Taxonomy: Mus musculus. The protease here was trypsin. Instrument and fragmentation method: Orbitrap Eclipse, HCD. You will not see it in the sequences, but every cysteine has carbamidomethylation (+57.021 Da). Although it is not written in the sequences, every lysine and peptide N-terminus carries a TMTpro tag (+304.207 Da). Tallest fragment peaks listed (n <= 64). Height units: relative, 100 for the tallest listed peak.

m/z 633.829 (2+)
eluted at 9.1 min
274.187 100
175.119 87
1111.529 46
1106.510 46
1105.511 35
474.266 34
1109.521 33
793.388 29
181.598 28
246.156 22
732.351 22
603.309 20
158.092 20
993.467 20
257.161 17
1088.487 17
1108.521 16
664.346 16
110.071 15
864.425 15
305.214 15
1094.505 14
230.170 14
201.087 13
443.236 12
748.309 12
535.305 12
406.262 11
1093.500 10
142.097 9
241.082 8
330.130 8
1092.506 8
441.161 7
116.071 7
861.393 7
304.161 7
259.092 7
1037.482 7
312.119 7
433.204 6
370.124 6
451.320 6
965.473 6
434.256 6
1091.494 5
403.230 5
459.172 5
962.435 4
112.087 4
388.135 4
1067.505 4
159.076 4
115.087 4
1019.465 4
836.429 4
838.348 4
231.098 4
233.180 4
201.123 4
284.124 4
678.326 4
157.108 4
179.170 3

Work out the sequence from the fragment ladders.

The precursor appears at m/z 633.829 with charge 2+; its neutral mass is 1265.643 Da.

Starting from water plus a proton (19.018), the y series reads from the C-terminus:
y1 175.119: +156.101 = R
y2 274.187: +99.068 = V
y3 403.230: +129.043 = E
y4 474.266: +71.036 = A
y5 603.309: +129.043 = E
y6 732.351: +129.042 = E
y7 861.393: +129.042 = E
Delta (MH+ - last y): 405.26 = T with the terminal +304.21

b series read N-terminus first; origin at a proton (1.007):
b1 406.262: +405.255 = T with the terminal +304.21
b2 535.305: +129.043 = E
b3 664.346: +129.041 = E
b4 793.388: +129.042 = E
b5 864.425: +71.037 = A
b6 993.467: +129.042 = E
Subtracting water and the last b ion from MH+: 255.17 = a gap that could be R + V

Spectrum assigned to TEEEAEVR (calc. 1265.642 Da).

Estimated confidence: 99%
Fragment matches: Imm-R-NH3 = 112.09, y1-H2O = 157.11, y1-NH3 = 158.09, y1 = 175.12, internal-EA = 201.09, internal-EE-CO = 231.10, internal-EE-H2O = 241.08, y2-NH3 = 257.16, internal-EE = 259.09, y2 = 274.19, cleaved tag = 305.21, internal-EEA-H2O = 312.12, internal-EEA = 330.13, internal-EEE-H2O = 370.12, internal-EEE = 388.14, y3 = 403.23, b1 = 406.26, internal-EEEA = 459.17, y4 = 474.27, b2 = 535.31, y5 = 603.31, b3 = 664.35, y6 = 732.35, b4 = 793.39, a5 = 836.43, y7 = 861.39, b5 = 864.43, a6 = 965.47, b6 = 993.47